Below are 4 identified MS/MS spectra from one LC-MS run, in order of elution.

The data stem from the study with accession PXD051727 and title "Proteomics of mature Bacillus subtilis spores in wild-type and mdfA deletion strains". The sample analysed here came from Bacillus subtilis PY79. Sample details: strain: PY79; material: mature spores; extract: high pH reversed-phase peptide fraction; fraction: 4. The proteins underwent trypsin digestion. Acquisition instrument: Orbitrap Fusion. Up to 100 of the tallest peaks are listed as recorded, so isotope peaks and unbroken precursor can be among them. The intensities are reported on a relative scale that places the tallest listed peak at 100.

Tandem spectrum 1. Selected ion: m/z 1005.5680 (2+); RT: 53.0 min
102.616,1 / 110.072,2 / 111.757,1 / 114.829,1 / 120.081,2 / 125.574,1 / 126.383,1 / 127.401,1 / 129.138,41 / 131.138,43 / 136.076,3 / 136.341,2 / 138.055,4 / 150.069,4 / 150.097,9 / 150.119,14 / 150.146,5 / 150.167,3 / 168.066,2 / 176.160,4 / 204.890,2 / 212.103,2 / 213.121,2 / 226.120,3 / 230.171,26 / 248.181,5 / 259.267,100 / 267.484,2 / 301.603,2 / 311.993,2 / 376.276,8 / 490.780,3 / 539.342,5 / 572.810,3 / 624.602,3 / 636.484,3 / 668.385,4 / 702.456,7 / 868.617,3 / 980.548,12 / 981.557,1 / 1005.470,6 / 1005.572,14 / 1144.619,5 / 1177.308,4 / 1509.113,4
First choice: [TMT6plex]-K[TMT6plex]DYDYVVEYK[TMT6plex] picked at isotope +1 (confidence 99%)
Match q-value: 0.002
From protein: Spore coat protein C (cotC, P07790)
Taxon: Bacillus subtilis
Explained peaks:
129.138	tag reporter
131.138	tag reporter
136.076	imm. Y
230.171	tag ion
376.276	y1
539.342	y2
572.810	y7(2+)
668.385	y3
702.456	b2
980.548	b4
981.557	b4+i
1144.619	y7

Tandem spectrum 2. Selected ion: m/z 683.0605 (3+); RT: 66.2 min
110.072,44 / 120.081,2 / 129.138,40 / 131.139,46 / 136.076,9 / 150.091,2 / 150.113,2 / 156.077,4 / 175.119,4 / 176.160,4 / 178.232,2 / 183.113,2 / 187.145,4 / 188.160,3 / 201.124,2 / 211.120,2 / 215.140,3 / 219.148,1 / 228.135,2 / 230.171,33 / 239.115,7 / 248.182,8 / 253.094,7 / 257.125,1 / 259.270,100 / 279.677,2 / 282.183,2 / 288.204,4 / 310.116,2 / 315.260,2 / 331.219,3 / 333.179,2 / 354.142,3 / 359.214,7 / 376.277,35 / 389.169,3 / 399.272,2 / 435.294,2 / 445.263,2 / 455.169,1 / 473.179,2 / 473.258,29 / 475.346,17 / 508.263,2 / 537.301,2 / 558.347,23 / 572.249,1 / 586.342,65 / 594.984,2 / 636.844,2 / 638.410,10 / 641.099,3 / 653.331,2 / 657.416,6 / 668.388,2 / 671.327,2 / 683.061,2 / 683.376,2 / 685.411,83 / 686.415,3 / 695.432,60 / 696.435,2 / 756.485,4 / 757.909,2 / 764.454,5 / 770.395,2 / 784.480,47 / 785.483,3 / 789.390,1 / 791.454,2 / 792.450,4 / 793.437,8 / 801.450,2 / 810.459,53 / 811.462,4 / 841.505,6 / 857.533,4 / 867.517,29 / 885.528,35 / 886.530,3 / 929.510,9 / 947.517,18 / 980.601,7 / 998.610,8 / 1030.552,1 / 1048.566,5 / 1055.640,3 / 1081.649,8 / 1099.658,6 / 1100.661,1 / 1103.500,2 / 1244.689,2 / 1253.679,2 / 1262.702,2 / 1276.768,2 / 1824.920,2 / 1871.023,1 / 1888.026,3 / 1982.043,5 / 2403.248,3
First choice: [TMT6plex]-ENIVVTLTHN[Deamidated]GYVK[TMT6plex] picked at isotope +1 (confidence 90%)
From protein: DNA gyrase subunit A (gyrA, P05653)
Taxon: Bacillus subtilis
Explained peaks:
110.072	imm. H
129.138	tag reporter
131.139	tag reporter
136.076	imm. Y
183.113	int VT-H2O
187.145	int TL-CO
201.124	int VT
211.120	int TH-CO
215.140	int TL
228.135	int NI
230.171	tag ion
239.115	int TH
253.094	int HN[Deamidated]
310.116	int HN[Deamidated]G
331.219	a1
354.142	int THN[Deamidated]
359.214	b1
376.277	y1
445.263	a2
473.179	int HN[Deamidated]GY
473.258	b2
475.346	y2
558.347	a3
586.342	b3
638.410	y3
657.416	a4
668.388	b4-NH3
685.411	b4
686.415	b4+i
695.432	y4
696.435	y4+i
756.485	a5
784.480	b5
785.483	b5+i
793.437	y5-NH3
810.459	y5
811.462	y5+i
857.533	a6
867.517	b6-H2O
885.528	b6
886.530	b6+i
947.517	y6
980.601	b7-H2O
998.610	b7
1030.552	y7-H2O
1048.566	y7
1081.649	b8-H2O
1099.658	b8
1100.661	b8+i
1244.689	y9-H2O
1262.702	y9

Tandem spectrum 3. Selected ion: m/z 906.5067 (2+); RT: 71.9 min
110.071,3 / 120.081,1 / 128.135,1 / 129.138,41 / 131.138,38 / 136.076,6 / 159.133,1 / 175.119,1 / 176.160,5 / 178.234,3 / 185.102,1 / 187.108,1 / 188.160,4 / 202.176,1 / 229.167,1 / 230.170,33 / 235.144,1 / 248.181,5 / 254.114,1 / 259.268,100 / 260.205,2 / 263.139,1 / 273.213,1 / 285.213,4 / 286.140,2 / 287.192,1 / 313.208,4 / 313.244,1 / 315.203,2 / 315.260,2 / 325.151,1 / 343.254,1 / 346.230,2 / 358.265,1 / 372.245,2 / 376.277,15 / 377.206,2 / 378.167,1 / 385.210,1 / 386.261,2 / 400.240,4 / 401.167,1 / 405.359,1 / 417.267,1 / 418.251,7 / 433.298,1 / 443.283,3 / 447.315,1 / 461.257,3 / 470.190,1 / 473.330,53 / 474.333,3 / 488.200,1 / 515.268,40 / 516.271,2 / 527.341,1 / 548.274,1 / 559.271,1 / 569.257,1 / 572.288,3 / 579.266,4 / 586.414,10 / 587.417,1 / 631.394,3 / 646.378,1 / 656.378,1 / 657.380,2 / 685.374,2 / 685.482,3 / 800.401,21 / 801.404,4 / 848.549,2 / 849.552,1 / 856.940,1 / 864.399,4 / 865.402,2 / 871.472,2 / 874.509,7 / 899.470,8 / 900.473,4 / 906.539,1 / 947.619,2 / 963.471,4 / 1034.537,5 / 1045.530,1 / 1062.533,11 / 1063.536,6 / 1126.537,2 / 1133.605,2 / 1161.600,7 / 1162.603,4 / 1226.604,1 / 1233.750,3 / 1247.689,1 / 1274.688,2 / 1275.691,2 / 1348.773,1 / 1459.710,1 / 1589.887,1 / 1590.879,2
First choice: [TMT6plex]-M[Oxidation]SN[Deamidated]GLDVYVLPK[TMT6plex] picked at isotope +1 (confidence 90%)
From protein: Uncharacterized zinc protease YmfH (ymfH, O31766)
Taxon: Bacillus subtilis
Explained peaks:
128.135	tag reporter
129.138	tag reporter
131.138	tag reporter
136.076	imm. Y
230.170	tag ion
286.140	int N[Deamidated]GL
358.265	y1-H2O
376.277	y1
377.206	b1
378.167	int DVY
385.210	int GLDV
400.240	b2-CH4SO
401.167	int N[Deamidated]GLD
473.330	y2
474.333	y2+i
515.268	b3-CH4SO
516.271	b3-CH4SO+i
572.288	b4-CH4SO
579.266	b3
586.414	y3
587.417	y3+i
685.374	b5-CH4SO
685.482	y4
800.401	b6-CH4SO
801.404	b6-CH4SO+i
848.549	y5
849.552	y5+i
864.399	b6
865.402	b6+i
899.470	b7-CH4SO
900.473	b7-CH4SO+i
947.619	y6
963.471	b7
1062.533	b8-CH4SO
1063.536	b8-CH4SO+i
1126.537	b8
1161.600	b9-CH4SO
1162.603	b9-CH4SO+i
1274.688	b10-CH4SO
1275.691	b10-CH4SO+i

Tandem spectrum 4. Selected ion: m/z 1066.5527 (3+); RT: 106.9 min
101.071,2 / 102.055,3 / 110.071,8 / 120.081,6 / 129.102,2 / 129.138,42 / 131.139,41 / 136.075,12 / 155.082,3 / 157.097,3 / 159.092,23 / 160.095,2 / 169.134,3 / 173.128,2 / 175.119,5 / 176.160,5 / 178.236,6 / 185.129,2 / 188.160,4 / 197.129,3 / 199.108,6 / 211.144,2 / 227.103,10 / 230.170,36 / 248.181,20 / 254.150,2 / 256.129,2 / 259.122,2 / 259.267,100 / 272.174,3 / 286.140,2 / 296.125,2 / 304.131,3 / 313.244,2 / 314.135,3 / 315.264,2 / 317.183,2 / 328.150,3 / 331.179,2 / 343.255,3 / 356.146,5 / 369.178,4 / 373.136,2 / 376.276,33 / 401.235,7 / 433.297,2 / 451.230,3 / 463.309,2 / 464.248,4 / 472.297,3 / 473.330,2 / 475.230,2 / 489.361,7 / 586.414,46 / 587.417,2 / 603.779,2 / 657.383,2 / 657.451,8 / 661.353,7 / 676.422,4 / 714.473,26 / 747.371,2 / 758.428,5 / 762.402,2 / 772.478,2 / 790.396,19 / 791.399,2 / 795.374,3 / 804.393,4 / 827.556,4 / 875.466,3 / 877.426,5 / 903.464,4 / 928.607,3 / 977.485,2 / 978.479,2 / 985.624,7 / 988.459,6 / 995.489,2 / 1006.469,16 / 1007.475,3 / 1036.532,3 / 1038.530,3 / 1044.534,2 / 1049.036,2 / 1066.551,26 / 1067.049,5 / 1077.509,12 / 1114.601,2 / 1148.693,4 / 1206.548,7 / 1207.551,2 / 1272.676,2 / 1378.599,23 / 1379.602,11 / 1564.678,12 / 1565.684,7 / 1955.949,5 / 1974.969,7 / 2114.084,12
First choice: [TMT6plex]-GNPYESEAEGDWIAVSLYGTIGAPIK[TMT6plex] picked at isotope +2 (confidence 90%)
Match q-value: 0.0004
From protein: Hut operon positive regulatory protein (hutP, P10943)
Taxon: Bacillus subtilis
Explained peaks:
102.055	imm. E
129.138	tag reporter
131.139	tag reporter
136.075	imm. Y
159.092	imm. W
160.095	imm. W+i
185.129	int IA
211.144	int PI
230.170	tag ion
373.136	int AEGD
376.276	y1
401.235	b2
489.361	y2
586.414	y3
587.417	y3+i
657.451	y4
661.353	b4
714.473	y5
762.402	a5
790.396	b5
791.399	b5+i
827.556	y6
877.426	b6
928.607	y7
978.479	a7
985.624	y8
988.459	b7-H2O
1006.469	b7
1007.475	b7+i
1077.509	b8
1148.693	y9
1206.548	b9
1207.551	b9+i
1378.599	b11
1379.602	b11+i
1564.678	b12
1565.684	b12+i